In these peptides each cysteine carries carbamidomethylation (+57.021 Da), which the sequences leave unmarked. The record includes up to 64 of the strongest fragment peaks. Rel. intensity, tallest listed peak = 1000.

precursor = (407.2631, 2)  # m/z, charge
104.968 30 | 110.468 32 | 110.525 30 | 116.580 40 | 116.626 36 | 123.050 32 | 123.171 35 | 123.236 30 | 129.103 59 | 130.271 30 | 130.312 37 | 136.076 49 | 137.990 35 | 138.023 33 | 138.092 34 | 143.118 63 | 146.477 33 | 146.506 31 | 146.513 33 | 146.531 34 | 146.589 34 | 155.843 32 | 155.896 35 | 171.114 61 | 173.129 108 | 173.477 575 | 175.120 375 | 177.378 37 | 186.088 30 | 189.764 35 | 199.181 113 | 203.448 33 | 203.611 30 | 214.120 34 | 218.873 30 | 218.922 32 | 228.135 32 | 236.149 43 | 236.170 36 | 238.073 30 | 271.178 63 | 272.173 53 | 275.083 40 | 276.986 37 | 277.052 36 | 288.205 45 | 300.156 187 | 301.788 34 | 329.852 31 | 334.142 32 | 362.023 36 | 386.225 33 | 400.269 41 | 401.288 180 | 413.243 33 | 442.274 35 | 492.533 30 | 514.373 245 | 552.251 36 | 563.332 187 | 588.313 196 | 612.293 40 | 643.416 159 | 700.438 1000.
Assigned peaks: 143.12 -> a2+ | 171.11 -> b2+ | 175.12 -> y1+ | 271.18 -> y2-NH3+ | 288.21 -> y2+ | 300.16 -> b3+ | 401.29 -> y3+ | 413.24 -> b4+ | 514.37 -> y4+ | 643.42 -> y5+ | 700.44 -> y6+
Matches:
1. IGELIIR - 0.99
Chemical formula: C37H68N10O10
Monoisotopic mass: 812.5120 Da
Mass error: -0.4 ppm
Explained intensity: 46%
Cleavages seen: 6 of 6
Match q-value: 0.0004
Source protein: Long-chain-fatty-acid--CoA ligase (fadD, Q72C31)
Taxon: Nitratidesulfovibrio vulgaris
Stretches of unproven order: none

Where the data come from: The sample was sourced from Nitratidesulfovibrio vulgaris str. Hildenborough. Sample details: strain: Hildenborough DSM 644; material: whole cell pellet; treatment: no sulfamethoxazole; dose: 0 µM; medium: hydrogen, acetate, sulfate; time: day 31, late stationary phase; extract: tryptic digest of crude extract. Protease: trypsin. Instrument: Orbitrap Fusion, HCD.